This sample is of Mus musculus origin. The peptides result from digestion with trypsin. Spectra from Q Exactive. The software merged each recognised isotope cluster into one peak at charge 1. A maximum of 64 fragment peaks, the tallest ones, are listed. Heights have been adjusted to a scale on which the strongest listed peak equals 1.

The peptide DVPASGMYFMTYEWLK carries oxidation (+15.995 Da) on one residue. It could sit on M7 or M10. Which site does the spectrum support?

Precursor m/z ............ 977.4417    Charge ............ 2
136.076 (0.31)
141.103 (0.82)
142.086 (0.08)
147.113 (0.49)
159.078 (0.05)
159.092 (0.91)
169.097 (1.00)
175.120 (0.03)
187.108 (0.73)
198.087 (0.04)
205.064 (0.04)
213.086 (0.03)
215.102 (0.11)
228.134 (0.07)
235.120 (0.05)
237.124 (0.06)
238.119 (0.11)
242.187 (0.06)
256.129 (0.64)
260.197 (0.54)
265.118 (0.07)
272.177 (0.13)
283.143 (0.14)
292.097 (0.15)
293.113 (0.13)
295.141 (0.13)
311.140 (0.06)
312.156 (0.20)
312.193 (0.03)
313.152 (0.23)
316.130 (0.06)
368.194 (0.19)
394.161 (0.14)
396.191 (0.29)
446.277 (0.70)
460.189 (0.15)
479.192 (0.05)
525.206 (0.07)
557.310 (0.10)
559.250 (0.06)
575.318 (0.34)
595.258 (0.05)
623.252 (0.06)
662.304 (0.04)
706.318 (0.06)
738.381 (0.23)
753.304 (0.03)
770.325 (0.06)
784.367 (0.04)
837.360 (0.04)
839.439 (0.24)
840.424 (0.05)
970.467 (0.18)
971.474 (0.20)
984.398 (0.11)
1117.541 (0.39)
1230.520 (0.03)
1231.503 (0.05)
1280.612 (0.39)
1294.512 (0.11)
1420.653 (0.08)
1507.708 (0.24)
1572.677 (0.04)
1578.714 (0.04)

Result: site M7, DVPASGM(ox)YFMTYEWLK. Fits M7, not M10: y7 at 970.467, y8 at 1117.541 and y9 at 1280.612.

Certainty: 99%
Peak identities: {"136.08": "imm(Y)", "141.10": "int(PA-CO)", "147.11": "y1", "159.08": "int(AS)", "159.09": "imm(W)", "169.10": "int(PA)", "187.11": "a2", "205.06": "int(GM(ox))", "215.10": "b2", "237.12": "int(TY-CO)", "238.12": "int(PAS-H2O)", "242.19": "y2-H2O", "256.13": "int(PAS)", "260.20": "y2", "265.12": "int(TY)", "283.14": "int(YF-CO)", "292.10": "int(SGM(ox))", "293.11": "int(YE)", "311.14": "int(YF)", "312.16": "b3", "313.15": "int(PASG)", "316.13": "int(EW)", "394.16": "int(TYE)", "446.28": "y3", "460.19": "int(PASGM(ox))", "479.19": "int(YEW)", "557.31": "y4-H2O", "575.32": "y4", "623.25": "int(PASGM(ox)Y)", "738.38": "y5", "839.44": "y6", "970.47": "y7", "971.47": "y7 isotope", "1117.54": "y8", "1280.61": "y9", "1420.65": "y11-CH4SO"}